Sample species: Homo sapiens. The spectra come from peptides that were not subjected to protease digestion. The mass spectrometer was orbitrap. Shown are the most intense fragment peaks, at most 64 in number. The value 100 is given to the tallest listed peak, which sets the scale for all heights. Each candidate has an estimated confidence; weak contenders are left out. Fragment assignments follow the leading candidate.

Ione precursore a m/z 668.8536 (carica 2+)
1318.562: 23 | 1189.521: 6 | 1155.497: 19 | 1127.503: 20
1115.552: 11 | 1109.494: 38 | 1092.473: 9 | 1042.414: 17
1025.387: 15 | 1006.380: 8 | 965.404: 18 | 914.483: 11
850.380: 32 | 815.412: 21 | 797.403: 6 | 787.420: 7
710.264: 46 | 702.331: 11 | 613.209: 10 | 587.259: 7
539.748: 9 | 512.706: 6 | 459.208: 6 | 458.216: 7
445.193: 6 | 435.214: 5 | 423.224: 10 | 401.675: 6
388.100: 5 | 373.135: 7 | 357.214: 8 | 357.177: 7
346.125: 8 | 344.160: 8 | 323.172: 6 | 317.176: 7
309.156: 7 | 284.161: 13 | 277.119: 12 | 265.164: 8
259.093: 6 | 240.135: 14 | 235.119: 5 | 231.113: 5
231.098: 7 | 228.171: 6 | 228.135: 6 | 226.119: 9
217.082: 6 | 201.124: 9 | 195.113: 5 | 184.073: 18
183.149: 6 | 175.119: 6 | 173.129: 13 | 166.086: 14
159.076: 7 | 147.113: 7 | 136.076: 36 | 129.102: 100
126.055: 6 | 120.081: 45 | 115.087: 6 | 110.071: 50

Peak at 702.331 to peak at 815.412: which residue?
A residue mass of 113.084, that of leucine or isoleucine (L/I), matches the observed gap of 113.081.

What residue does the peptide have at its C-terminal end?
Phenylalanine, written F.

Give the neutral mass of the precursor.
By the relation M = (m/z − 1.00728) × 2, M is 1335.693 Da.

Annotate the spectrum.
166.086 y1 +F | 423.224 y3 +KE | 357.214 b3 +KEV | 702.331 b6 +TDE | 815.412 b7 +I | 914.483 b8 +V | 277.119 y2-H2O | 240.135 b2-H2O | 797.403 b7-H2O | 787.420 a7 | 120.081 imm(F)

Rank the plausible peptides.
1. KEVTDEIVKEF [99%]